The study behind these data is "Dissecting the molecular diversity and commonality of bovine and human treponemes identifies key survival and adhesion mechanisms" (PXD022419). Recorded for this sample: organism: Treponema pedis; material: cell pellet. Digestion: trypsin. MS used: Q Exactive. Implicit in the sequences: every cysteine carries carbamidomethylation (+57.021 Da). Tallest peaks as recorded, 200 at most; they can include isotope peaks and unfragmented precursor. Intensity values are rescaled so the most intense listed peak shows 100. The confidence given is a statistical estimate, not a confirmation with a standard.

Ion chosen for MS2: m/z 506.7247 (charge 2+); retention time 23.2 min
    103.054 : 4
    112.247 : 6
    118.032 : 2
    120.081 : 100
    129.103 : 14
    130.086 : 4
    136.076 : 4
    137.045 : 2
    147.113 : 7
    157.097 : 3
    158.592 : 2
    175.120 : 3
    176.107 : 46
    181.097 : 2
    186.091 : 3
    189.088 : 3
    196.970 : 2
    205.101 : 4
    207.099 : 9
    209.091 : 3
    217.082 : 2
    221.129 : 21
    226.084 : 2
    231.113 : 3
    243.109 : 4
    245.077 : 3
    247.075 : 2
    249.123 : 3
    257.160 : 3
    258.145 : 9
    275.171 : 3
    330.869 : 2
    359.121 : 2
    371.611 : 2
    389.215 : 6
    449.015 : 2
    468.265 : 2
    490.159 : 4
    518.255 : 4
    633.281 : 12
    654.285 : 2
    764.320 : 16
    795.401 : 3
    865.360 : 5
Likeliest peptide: FTMDENQK (prob. 99%)
PTMs: none
Precursor error: +1.7 ppm
Protein match: Ribosomal subunit interface protein (TPE_1978, S5ZPA6)
Order taken from the database: none
Assigned peaks:
147.113,y1
275.171,y2
389.215,y3
518.255,y4
633.281,y5
764.320,y6
865.360,y7
249.123,b2
129.103,y1-18
130.086,y1-17
257.160,y2-18
258.145,y2-17
231.113,b2-18
221.129,a2
217.082,internal DE-28
243.109,internal NQ
245.077,internal DE
247.075,internal MD
359.121,internal DEN
490.159,internal MDEN
120.081,immonium F